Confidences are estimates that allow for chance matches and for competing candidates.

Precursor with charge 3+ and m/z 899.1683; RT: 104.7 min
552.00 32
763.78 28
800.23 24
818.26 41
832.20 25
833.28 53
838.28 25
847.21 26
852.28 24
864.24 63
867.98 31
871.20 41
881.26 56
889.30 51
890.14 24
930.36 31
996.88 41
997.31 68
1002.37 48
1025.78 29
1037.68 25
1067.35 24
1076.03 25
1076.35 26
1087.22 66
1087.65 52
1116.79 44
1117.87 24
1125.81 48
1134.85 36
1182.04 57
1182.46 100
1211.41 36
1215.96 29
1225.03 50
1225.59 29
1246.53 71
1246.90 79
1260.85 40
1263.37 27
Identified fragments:
818.26	y8
889.30	y9
1002.37	y10
1211.41	y23^2
847.21	b16^2
997.31	b19^2
1076.35	b21^2
1125.81	b22^2
1182.46	b23^2
1246.90	b24^2
800.23	y8-18
838.28	b16-18^2
1025.78	b20^2 or y20-18^2
1067.35	b21-18^2 or b21-17^2
890.14	y9 13C
First choice: TATAPWTIEKPTALLVLADGTVIEGK
P(correct): 90%
Theoretical neutral mass: 2694.4844 Da
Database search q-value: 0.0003
Neutral mass: 2694.483 Da

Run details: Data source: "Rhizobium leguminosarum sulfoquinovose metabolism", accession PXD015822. The sample originates from Rhizobium cf. leguminosarum. Experimental condition: material: whole cell lysate; treatment: sulfoquinovose. For digestion, trypsin was used. Instrument used: LTQ Orbitrap Elite. Fragmentation used: CID. Fragment masses are of low resolution, good to about 0.5 m/z.